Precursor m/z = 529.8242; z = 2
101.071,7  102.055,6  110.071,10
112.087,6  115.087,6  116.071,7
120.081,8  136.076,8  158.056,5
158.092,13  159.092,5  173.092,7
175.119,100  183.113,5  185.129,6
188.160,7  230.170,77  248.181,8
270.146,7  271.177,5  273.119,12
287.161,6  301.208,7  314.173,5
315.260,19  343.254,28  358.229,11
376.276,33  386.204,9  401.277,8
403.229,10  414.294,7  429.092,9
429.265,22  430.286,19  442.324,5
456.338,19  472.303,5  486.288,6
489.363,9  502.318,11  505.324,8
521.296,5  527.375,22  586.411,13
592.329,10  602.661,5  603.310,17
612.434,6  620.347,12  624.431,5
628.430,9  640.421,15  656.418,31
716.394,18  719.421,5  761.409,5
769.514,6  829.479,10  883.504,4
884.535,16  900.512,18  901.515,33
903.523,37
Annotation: 175.119 [y1], 403.229 [y3], 603.310 [y5], 716.394 [y6], 343.254 [b1], 456.338 [b2], 527.375 [b3], 656.418 [b4], 884.535 [b6], 158.092 [y1-NH3], 273.119 [y2-NH3], 386.204 [y3-NH3], 315.260 [a1], 314.173 [LAE internal], 102.055 [immonium E], 112.087 [immonium R-NH3], 230.170 [whole tag]
Top hit: [TMT6plex]-LLAELDR - secure
Molecular formula: C44[13C]4H84N11[15N]O14
Monoisotopic mass: 1057.6334 Da
Precursor error: +0.4 ppm
Protein: GTP-binding protein REM 2 (Rem2, Q9WTY2)
Location: 48-54
Precursor neutral mass: 1057.634 Da
Residues whose order the peaks leave open: L5-D6

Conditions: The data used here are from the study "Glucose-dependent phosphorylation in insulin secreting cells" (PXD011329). Organism: Rattus norvegicus. Sample details: strain: INS-1E; material: cell lysate; medium: Krebs-Ringer bicarbonate HEPES buffer; multiplexed conditions: high glucose 16.7 mM and low glucose 2.5 mM at 5, 30 and 60 min. Peptides were produced with trypsin as the protease. Instrument = LTQ Orbitrap Elite.